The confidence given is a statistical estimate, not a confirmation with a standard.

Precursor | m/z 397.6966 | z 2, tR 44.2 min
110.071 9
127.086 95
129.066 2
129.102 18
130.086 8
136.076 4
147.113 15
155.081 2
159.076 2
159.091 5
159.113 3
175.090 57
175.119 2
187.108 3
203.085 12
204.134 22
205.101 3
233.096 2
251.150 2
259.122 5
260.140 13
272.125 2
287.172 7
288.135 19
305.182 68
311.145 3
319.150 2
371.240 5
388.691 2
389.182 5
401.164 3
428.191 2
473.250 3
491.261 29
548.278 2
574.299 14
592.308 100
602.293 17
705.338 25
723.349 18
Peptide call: AMTWTGK 99%
Modifications: none | Molecular formula: C35H55N9O10S | Bond coverage: 6 of 6 | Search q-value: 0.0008
Matched peaks: 147.113 y1 +K | 204.134 y2 +G | 305.182 y3 +T | 491.261 y4 +W | 592.308 y5 +T | 723.349 y6 +M | 203.085 b2 +AM | 129.102 y1-H2O | 130.086 y1-NH3 | 187.108 y2-NH3 | 287.172 y3-H2O | 473.250 y4-H2O | 574.299 y5-H2O | 705.338 y6-H2O | 175.090 a2 | 388.691 precursor-H2O^2 | 389.182 precursor-NH3^2 | 159.076 internal TG | 205.101 internal MT-CO | 233.096 internal MT | 260.140 internal TW-CO | 288.135 internal TW | 159.091 immonium W

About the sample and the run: Digestion of the proteins employed trypsin. Instrument | Orbitrap Exploris 480.